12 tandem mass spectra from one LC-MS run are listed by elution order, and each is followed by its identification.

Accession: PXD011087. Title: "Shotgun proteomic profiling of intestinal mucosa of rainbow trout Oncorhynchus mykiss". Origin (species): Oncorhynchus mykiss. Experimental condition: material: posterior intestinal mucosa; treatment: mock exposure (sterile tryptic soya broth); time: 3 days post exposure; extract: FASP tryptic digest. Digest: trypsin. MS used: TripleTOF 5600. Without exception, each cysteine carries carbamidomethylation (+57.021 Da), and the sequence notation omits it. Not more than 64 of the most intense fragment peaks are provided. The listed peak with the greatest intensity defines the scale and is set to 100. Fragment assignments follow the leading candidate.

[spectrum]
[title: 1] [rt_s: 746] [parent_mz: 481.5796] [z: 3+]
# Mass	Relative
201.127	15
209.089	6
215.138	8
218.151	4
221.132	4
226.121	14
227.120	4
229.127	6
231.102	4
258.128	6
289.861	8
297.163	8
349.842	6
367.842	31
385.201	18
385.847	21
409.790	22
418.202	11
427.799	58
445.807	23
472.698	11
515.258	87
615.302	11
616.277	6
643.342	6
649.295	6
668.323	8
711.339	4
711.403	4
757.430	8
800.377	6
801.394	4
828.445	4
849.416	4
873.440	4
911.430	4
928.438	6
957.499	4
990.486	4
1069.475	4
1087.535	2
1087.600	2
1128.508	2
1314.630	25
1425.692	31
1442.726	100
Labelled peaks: 226.121 b2-H2O; 258.128 y4^2+; 418.202 y3; 515.258 y4; 615.302 b5; 643.342 y5; 649.295 y11-NH3^2+; 668.323 b6-H2O; 800.377 b7; 828.445 y7; 911.430 b8-NH3; 1069.475 y9-NH3; 1314.630 y11; 1442.726 prec
Top candidate: KDLEEANKPENR
Probability correct: 90%
Competing matches: -

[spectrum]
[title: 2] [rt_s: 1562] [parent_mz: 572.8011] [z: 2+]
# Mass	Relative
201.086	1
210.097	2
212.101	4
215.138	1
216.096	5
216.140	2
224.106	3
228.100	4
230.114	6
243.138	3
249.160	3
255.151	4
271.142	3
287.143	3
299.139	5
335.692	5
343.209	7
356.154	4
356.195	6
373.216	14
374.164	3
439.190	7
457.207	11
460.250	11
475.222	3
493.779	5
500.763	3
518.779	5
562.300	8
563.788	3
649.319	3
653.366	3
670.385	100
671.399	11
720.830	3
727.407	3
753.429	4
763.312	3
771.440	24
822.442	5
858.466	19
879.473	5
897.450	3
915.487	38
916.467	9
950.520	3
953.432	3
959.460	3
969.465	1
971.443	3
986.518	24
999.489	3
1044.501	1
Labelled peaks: 212.101 b3-H2O; 216.096 AGS internal; 230.114 b3; 335.692 y6^2+; 356.154 b5-H2O; 356.195 y3-NH3; 373.216 y3; 374.164 b5; 457.207 b6-H2O; 460.250 y4; 475.222 b6; 563.788 prec-H2O^2+; 653.366 y6-NH3; 670.385 y6; 753.429 y7-H2O; 771.440 y7; 858.466 y8; 915.487 y9; 986.518 y10
Top candidate: SAAGSTPLSPTR
Probability correct: 99%
Competing matches: -

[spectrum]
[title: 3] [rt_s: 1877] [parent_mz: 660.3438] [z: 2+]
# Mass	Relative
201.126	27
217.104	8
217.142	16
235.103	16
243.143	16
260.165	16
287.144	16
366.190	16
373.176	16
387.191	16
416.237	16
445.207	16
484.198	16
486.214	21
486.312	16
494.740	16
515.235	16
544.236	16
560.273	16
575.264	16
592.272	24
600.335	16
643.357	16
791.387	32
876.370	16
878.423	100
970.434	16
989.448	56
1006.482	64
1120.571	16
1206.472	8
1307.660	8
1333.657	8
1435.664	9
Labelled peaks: 201.126 b2; 387.191 y7-H2O^2+; 494.740 y9-H2O^2+; 575.264 y5-NH3; 600.335 b6; 791.387 y7; 878.423 y8; 989.448 y9-NH3; 1006.482 y9
Top candidate: SIIQSAQQESTK
Probability correct: 90%
Competing matches: -

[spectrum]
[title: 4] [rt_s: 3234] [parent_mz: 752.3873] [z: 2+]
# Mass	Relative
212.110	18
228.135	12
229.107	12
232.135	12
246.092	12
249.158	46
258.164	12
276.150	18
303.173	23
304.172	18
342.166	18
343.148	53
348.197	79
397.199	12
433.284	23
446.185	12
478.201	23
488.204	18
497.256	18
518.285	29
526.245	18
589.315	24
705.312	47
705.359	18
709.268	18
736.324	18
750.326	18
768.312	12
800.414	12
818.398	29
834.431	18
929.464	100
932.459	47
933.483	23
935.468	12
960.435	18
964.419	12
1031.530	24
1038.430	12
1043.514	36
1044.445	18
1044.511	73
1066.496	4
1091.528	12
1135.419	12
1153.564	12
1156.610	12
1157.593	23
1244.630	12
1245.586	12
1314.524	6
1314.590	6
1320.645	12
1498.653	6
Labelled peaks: 348.197 b3; 518.285 y4; 589.315 y5; 929.464 y8; 1043.514 y9; 1156.610 y10
Top candidate: LAYINPDQALEEK
Probability correct: 90%
Competing matches: -

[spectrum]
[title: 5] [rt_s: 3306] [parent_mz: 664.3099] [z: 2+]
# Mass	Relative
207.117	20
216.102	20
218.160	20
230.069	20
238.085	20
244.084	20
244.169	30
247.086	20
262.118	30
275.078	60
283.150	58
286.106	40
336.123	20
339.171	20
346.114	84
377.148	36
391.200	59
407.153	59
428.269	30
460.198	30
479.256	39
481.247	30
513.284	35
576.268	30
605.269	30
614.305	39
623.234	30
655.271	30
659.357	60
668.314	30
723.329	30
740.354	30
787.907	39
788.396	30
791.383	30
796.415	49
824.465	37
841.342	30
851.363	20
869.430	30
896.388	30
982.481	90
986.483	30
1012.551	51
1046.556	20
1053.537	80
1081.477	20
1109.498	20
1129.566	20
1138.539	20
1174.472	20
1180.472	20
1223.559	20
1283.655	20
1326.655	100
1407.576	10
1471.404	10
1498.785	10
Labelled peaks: 247.086 a2; 275.078 b2; 346.114 b3; 479.256 y4; 576.268 y5-NH3; 723.329 y6-NH3; 740.354 y6; 869.430 y7; 982.481 y8; 1053.537 y9
Top candidate: NCAIEFNFGQK
Probability correct: 90%
Competing matches: -

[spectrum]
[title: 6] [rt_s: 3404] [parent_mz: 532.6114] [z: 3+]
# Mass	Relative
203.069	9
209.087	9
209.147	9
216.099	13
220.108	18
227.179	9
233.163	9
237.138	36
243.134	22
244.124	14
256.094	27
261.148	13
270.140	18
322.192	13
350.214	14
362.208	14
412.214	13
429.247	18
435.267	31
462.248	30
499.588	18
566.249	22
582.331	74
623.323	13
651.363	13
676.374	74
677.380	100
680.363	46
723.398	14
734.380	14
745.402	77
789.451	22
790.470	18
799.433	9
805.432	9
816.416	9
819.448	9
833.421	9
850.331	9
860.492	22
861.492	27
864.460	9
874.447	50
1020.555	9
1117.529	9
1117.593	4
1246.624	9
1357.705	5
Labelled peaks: 237.138 b2; 322.192 y2; 350.214 b3; 435.267 y3; 499.588 y11^3+; 582.331 y4; 680.363 y10^2+; 745.402 y5; 833.421 b7-H2O; 874.447 y6; 1246.624 y9
Top candidate: VHLEDKEYFLFR
Probability correct: 99%
Competing matches: -

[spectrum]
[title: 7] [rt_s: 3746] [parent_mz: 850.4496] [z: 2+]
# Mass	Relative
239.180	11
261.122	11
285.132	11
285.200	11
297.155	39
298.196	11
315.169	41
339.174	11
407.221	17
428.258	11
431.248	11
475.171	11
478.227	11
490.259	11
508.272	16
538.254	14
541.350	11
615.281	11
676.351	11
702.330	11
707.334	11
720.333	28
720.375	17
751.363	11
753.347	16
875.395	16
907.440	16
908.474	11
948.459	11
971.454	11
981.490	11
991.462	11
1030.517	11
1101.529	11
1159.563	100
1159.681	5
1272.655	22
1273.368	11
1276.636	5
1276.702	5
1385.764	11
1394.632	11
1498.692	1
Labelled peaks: 261.122 PY internal; 297.155 b3-H2O; 315.169 b3; 407.221 y3; 428.258 b4; 490.259 y4-H2O; 508.272 y4; 948.459 y8; 1159.563 y10; 1272.655 y11; 1276.636 b12-NH3
Top candidate: NTVILPNLDPDTPYK
Probability correct: 90%
Competing matches: -

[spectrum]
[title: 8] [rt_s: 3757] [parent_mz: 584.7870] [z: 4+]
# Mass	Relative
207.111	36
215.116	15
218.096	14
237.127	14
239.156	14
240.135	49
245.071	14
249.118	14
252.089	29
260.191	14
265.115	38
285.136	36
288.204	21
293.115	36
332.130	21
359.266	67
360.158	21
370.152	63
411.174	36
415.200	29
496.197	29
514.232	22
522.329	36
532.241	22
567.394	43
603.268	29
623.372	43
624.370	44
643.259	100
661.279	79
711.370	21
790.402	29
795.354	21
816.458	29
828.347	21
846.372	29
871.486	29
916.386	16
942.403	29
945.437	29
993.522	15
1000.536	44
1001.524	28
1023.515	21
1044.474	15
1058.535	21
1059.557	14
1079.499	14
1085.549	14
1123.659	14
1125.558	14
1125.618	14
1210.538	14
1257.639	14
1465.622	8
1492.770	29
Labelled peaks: 260.191 y2; 359.266 y3; 370.152 b3; 522.329 y4; 623.372 y5; 643.259 b6-H2O; 661.279 b6; 871.486 y7; 916.386 b9; 1000.536 y8; 1257.639 y10; 1465.622 b13
Top candidate: TMHFGSPSAYEKETFTYVLK
Probability correct: 90%
Competing matches: -

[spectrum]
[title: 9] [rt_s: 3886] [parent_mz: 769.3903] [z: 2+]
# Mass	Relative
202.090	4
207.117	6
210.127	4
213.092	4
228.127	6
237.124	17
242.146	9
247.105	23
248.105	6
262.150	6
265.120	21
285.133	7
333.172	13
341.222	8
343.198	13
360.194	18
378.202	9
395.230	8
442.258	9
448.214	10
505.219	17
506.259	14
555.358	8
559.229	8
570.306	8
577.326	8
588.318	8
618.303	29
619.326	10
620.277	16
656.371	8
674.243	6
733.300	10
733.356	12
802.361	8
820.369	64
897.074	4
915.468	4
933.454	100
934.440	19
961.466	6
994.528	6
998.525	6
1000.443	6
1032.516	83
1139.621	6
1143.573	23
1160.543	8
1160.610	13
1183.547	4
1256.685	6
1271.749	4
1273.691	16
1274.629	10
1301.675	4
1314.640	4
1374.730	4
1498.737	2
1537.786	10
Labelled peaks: 237.124 a2; 247.105 b2-H2O; 265.120 b2; 333.172 y3; 343.198 TLQ internal; 360.194 b3-H2O; 378.202 b3; 505.219 y5; 506.259 b4; 618.303 y6; 802.361 y8-H2O; 820.369 y8; 933.454 y9; 1032.516 y10; 1143.573 y11-NH3; 1374.730 y13
Top candidate: YTLQVLSDLGDGEK
Probability correct: 99%
Competing matches: -

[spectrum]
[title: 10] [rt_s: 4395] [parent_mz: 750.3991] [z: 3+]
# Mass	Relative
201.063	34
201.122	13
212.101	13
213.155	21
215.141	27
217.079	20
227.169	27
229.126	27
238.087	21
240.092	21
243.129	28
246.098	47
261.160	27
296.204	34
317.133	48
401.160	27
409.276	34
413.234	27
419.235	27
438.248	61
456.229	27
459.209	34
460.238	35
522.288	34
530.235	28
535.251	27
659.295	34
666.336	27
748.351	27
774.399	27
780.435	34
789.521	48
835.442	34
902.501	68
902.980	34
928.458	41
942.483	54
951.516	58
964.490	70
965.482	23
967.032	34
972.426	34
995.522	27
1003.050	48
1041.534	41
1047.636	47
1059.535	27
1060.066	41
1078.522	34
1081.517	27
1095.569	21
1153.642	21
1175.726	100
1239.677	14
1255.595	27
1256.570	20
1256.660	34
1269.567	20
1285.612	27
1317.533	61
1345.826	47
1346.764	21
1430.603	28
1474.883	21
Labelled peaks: 317.133 b3; 459.209 ESEI internal; 789.521 y6; 902.501 y15^2+; 965.482 b17-NH3^2+; 967.032 y16^2+; 1047.636 y8; 1175.726 y9; 1345.826 y11; 1474.883 y12
Top candidate: MNAESEIEAVKEELIFLRK
Probability correct: 90%
Competing matches: -

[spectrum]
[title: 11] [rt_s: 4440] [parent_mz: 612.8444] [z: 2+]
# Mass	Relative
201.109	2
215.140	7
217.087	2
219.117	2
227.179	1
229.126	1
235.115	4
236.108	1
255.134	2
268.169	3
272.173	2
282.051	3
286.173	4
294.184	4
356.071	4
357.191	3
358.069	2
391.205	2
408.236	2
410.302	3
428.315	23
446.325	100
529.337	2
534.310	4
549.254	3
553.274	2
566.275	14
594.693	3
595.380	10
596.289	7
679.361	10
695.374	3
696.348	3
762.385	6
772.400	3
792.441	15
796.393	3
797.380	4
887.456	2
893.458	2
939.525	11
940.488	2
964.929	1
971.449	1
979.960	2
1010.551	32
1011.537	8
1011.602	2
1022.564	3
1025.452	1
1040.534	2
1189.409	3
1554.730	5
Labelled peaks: 215.140 b2; 268.169 b3-H2O; 286.173 b3; 549.254 y4-NH3; 566.275 y4; 679.361 y5; 792.441 y6; 939.525 y7; 1010.551 y8
Top candidate: TIAFLLPMYR
Probability correct: 99%
Competing matches: -

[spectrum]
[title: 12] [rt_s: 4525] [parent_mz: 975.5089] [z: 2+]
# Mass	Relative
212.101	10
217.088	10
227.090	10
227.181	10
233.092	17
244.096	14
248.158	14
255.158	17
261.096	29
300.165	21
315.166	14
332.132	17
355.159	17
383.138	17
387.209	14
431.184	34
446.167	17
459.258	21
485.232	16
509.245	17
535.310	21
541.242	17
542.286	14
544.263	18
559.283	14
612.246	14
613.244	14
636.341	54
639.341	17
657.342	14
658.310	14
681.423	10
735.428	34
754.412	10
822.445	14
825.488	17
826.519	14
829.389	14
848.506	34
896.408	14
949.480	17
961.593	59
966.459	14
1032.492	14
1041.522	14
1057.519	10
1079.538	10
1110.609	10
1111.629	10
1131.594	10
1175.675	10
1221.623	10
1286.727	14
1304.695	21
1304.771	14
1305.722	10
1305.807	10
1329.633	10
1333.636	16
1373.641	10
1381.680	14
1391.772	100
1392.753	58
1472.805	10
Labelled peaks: 233.092 a2; 248.158 y2; 315.166 NIS internal; 332.132 b3; 446.167 b4; 535.310 y5; 541.242 b5-H2O; 735.428 y7; 848.506 y8; 961.593 y9; 1175.675 y11; 1286.727 y12-H2O; 1391.772 y13
Top candidate: EMANISEDVIIVTSSLTK
Probability correct: 99%
Competing matches: -